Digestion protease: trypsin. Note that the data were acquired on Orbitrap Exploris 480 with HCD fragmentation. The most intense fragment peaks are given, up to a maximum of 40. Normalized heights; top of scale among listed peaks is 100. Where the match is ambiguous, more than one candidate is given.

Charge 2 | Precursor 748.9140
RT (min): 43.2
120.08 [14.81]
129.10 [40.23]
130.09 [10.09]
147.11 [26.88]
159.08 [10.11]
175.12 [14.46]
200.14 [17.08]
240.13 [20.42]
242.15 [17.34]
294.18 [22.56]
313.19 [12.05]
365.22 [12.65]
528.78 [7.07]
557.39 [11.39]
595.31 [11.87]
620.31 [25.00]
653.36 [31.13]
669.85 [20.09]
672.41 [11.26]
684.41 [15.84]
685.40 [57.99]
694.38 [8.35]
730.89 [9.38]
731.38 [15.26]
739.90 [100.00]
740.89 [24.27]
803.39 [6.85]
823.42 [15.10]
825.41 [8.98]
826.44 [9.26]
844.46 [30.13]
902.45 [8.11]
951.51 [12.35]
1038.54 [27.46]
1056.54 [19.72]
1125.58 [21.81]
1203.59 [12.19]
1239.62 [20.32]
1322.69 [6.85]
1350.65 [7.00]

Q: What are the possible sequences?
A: LQAKPN(deam)GDDRLLR
How sure: 0.99

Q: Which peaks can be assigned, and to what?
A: [(175.12, "y1"), (557.39, "y4"), (672.41, "y5"), (844.46, "y7"), (1056.54, "y9"), (528.78, "y9(2+)"), (242.15, "b2"), (313.19, "b3"), (653.36, "b6"), (825.41, "b8"), (1038.54, "y9-18"), (739.90, "precursor-18(2+)")]

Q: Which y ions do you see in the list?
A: y1, y4, y5, y7 and y9.

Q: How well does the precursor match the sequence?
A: With a calculated m/z of 748.9126, the error comes to +1.8 ppm.

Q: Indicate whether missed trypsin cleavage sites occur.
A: The enzyme failed to cut after R10, giving a count of 1.

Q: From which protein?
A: Large ribosomal subunit protein uL13 (rplM, A0A139LT76, Bacteroides intestinalis), residues 97 to 109.